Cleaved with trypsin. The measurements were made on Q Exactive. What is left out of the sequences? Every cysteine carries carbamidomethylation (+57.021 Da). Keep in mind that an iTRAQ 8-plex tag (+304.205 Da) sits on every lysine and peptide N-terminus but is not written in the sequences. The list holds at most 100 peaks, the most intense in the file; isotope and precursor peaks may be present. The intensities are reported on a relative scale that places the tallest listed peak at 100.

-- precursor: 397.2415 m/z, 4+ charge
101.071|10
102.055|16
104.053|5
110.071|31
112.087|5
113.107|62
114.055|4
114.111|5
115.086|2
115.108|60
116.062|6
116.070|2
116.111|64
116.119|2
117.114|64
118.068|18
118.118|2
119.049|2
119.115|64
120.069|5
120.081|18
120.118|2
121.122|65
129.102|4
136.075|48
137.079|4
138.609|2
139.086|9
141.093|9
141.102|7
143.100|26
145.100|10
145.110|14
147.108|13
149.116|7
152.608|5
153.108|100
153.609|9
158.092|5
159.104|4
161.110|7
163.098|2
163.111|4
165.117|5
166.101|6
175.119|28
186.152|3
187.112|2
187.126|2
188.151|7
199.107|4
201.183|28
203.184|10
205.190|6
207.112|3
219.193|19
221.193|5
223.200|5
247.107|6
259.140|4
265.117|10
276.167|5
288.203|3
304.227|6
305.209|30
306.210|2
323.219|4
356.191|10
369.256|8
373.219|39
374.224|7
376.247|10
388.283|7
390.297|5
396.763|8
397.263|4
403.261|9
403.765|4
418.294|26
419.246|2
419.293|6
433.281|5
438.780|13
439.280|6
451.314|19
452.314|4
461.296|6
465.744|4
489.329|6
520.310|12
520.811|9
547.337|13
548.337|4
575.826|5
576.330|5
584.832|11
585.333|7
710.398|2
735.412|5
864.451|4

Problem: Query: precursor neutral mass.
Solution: Using (m/z − 1.00728) × 4, the mass is 1584.937 Da.

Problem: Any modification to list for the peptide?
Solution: No.

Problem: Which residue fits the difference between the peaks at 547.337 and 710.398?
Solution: The observed gap, 163.061, agrees with the residue mass of tyrosine (Y), 163.063.

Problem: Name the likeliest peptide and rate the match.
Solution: IEYAKPTR - high

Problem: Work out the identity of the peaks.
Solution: 102.055 imm. E; 112.087 imm. R-17; 113.107 tag reporter; 114.111 tag reporter; 115.108 tag reporter; 116.111 tag reporter; 116.119 tag reporter; 117.114 tag reporter; 118.118 tag reporter; 119.115 tag reporter; 120.118 tag reporter; 121.122 tag reporter; 136.075 imm. Y; 137.079 imm. Y 13C; 158.092 y1-17; 175.119 y1; 187.112 y3(2+); 259.140 y2-17; 276.167 y2; 305.209 intact tag; 306.210 intact tag 13C; 356.191 y3-17; 373.219 y3; 374.224 y3 13C; 390.297 a1; 403.261 y4(2+); 403.765 y4(2+) 13C; 418.294 b1; 419.293 b1 13C; 438.780 y5(2+); 439.280 y5(2+) 13C; 520.310 y6(2+); 520.811 y6(2+) 13C; 547.337 b2; 548.337 b2 13C; 575.826 y7-18(2+); 576.330 y7-18(2+) 13C; 584.832 y7(2+); 585.333 y7(2+) 13C; 710.398 b3

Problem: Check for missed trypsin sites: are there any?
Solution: None were missed.

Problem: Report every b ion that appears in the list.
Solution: b1, b2 and b3.

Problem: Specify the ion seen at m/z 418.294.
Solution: mz=418.294; ion=b1; description=the first residue (I), charge 1+

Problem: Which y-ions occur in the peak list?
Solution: y1, y2, y3, y4, y5, y6 and y7.